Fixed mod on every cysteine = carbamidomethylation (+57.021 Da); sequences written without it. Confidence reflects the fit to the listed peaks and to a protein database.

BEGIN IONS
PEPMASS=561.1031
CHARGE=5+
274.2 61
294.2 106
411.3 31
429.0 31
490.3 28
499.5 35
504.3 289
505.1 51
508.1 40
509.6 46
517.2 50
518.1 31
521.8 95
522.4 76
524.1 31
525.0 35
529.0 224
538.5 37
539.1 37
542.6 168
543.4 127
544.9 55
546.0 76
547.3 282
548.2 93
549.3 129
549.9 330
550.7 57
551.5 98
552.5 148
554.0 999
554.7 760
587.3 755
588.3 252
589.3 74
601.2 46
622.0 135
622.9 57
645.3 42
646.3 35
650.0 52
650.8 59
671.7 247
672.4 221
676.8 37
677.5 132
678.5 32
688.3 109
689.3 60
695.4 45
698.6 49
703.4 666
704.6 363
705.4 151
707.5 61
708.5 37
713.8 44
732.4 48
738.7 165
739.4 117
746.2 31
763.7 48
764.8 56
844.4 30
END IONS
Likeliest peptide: ALNDHHVLLEGTLLKPNM(ox)VTPGSGAAK selected as M+2 [60%]; something else [40%]
Marked peaks:
294.2	y7++
490.3	y6
552.5	b15+++
587.3	y7
588.3	y7 M+1
688.3	y8 or b6
738.7	b20+++

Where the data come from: The sample material stems from Ceratopteris richardii. The sample: run type: fraction series; material: frond extract; extract: native extract, size exclusion chromatography. Proteolytic enzyme: trypsin. Spectra were acquired on Orbitrap Fusion. The fragment scans are low resolution (about ±0.5 m/z).